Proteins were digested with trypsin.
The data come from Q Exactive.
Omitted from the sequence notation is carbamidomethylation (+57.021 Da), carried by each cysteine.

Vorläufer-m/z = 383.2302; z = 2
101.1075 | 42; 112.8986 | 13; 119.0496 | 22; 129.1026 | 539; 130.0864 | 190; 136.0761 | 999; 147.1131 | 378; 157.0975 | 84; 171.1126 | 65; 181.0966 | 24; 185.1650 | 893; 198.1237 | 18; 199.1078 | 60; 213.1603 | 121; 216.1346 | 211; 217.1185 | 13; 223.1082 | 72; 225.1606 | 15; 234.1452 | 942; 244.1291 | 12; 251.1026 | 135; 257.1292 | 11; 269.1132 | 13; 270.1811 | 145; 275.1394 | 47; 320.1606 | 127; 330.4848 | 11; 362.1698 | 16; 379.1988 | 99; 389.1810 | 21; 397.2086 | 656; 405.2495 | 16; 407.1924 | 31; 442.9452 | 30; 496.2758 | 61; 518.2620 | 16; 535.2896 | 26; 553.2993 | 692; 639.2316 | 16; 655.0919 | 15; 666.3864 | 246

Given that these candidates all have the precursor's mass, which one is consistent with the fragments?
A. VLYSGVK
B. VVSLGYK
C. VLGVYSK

Option C. Matches (b and y ions) = 4 for A, 2 for B and 8 for C.

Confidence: secure, 99%
Ion assignments: 101.11: immonium K, 129.10: y1-H2O, 130.09: y1-NH3, 136.08: immonium Y, 147.11: y1, 157.10: internal GV, 171.11: internal LG, 185.17: a2, 213.16: b2, 216.13: y2-H2O, 217.12: y2-NH3, 223.11: internal YS-CO, 234.15: y2, 251.10: internal YS, 270.18: b3, 320.16: internal GVY, 379.20: y3-H2O, 397.21: y3, 407.19: internal GVYS, 496.28: y4, 535.29: y5-H2O, 553.30: y5, 666.39: y6